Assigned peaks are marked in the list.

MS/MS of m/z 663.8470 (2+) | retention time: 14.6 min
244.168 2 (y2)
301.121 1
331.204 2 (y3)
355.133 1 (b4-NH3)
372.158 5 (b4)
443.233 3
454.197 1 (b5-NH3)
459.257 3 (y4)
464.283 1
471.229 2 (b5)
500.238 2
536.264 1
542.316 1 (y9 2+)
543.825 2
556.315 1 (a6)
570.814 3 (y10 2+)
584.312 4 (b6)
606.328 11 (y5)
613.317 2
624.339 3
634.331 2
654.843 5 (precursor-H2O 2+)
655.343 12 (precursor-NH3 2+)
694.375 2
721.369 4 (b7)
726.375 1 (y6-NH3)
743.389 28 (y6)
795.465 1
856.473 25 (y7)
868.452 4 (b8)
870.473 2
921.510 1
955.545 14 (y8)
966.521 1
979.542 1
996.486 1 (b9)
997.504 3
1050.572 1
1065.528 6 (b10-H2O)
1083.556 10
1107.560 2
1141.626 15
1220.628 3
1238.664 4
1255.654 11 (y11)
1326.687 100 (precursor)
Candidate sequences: {"ADGQVIHFQSPK": "very high"}
Modified residues: none | Formula: C59H91N17O18 | Calculated monoisotopic mass: 1325.6728 Da | Backbone bonds with an ion: 10 of 11 | Species: Phytophthora nicotianae | Observed mass: 1325.679 Da | Order taken from the database: P11-K12

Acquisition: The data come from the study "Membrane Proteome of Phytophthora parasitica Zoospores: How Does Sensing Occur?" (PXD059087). Organism(s): Phytophthora nicotianae. Experimental condition: material: zoospore flagella membrane fraction; time: zoospore stage; medium: V8 liquid medium, then 2% water agar for 7 days, zoospores released in water; extract: membrane-enriched (Mem-PER), SDS-PAGE gel band in-gel tryptic digest. Cleavage enzyme: trypsin. Measurements were performed with timsTOF Pro as the instrument.